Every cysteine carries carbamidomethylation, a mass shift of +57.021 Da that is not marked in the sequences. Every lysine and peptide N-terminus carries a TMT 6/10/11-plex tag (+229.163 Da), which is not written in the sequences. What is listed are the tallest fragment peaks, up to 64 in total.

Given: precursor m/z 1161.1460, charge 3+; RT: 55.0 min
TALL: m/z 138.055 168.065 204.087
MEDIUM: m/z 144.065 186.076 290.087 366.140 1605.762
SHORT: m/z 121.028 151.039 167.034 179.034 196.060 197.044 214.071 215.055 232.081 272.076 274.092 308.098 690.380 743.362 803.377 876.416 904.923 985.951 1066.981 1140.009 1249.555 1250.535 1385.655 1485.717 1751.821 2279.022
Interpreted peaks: no assignments
Best hit: not identified
Precursor neutral mass: 3480.416 Da

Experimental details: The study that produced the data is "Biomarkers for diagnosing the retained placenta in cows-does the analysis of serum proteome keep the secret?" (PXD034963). The biological material was derived from Bos taurus. Experimental condition: material: serum; time: 12-24 h after calving; mixed groups: retained placenta and physiologic puerperium samples plus pooled internal standard. The sample was digested using trypsin. The mass spectrometer was Q Exactive.